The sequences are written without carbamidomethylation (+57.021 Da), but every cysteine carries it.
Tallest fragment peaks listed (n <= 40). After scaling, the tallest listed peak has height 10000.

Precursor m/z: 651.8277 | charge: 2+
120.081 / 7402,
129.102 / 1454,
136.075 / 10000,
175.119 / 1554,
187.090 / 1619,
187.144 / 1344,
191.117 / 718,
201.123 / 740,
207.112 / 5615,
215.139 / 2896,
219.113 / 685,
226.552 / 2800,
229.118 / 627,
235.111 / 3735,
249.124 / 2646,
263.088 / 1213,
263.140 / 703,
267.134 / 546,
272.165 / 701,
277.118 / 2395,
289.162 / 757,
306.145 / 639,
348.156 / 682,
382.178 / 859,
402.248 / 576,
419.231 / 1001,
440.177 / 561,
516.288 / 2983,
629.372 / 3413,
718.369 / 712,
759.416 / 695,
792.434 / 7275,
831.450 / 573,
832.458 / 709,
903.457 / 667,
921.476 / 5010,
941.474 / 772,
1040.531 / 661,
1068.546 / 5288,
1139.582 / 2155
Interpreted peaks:
175.119  y1 +R
289.162  y2 +N
402.248  y3 +L
516.288  y4 +N
629.372  y5 +L
792.434  y6 +Y
921.476  y7 +E
1068.546  y8 +F
1139.582  y9 +A
382.178  b3 +YAF
207.112  a2
191.117  int. AF-CO
219.113  int. AF
249.124  int. FE-CO
277.118  int. FE
348.156  int. AFE
440.177  int. FEY
120.081  Imm-F
136.075  Imm-Y
Candidate: YAFEYLNLNR [high, 99%]
Modified residues: none | Formula: C61H87N15O17 | Bond coverage: 9 of 9 | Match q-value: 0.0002 | Protein match: Acetyltransferase, ribosomal protein N-acetylase (Ferpe_1611, H9UDS7) | Location: 112-121 | Species: Fervidobacterium pennivorans | Precursor neutral mass: 1301.641 Da

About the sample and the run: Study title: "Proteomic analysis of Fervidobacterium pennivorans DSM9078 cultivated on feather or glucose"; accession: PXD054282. Species sampled: Fervidobacterium pennivorans DSM 9078. Sample details: strain: DSM 9078; genome: CP003260. Protein cleavage by trypsin. Acquisition instrument: Orbitrap Exploris 480.